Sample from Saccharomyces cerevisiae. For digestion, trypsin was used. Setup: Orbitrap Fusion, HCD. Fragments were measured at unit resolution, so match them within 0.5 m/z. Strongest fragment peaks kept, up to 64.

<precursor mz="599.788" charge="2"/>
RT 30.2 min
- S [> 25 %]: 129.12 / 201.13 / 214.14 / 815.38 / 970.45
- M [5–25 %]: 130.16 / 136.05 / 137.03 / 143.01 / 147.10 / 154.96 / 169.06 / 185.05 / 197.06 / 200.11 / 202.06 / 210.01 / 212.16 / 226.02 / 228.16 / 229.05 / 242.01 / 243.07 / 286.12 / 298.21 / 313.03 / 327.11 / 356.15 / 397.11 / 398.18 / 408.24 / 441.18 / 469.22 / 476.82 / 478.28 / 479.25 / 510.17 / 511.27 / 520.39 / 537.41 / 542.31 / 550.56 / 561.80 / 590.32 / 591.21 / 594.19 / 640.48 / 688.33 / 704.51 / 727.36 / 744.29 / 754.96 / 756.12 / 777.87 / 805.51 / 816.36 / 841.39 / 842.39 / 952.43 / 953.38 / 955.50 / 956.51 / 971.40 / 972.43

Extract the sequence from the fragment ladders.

The 2+ precursor ion, m/z 599.788, has neutral mass 1197.561 Da.

y-ion series, C-terminus onward, starting at 19.018 (water plus a proton):
y 154.96: +135.94 = a stretch that the mass alone does not identify
y 212.16: +57.20 = G
y 327.11: +114.95 = D
y 398.18: +71.07 = A
y 511.27: +113.09 = L/I
y 727.36: +216.09 = a gap consistent with D + T, or E + S
y 841.39: +114.03 = N
y 970.45: +129.06 = E
The whole peptide (MH+) lies 228.12 above the last y ion, matching a gap consistent with D + L/I, or E + V, or M + P, or N + N

We read the b series from the N-terminus, starting from a proton (1.007):
b2 229.05: +228.04 = a gap consistent with D + L/I, or E + V, or M + P, or N + N
b 688.33: +459.28 = a stretch that the mass alone does not identify

That gives [228.04 Da]EN[216.09 Da]LADG[135.94 Da]; these steps do not settle the rest. L stands for leucine or isoleucine, which have the same mass.

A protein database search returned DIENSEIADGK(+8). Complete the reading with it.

- DI: calculated 228.111, observed 228.04
- SE: calculated 216.075, observed 216.09
- K(+8): calculated 136.109, observed 135.94
Whole peptide: calculated 1197.560 Da, measured 1197.561.

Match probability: 0.99
Labelled peaks:
a(2) 201.13
y(9) 970.45
b(2) 229.05
y(2) 212.16
y(4) 398.18
y(9) 13C 971.40
y(8) 841.39
y(5) 511.27
y(3) 327.11
y(9)-H2O 952.43
y(7) 727.36
y(10)++ or b(5)-NH3 542.31
b(6) 688.33
y(1) 154.96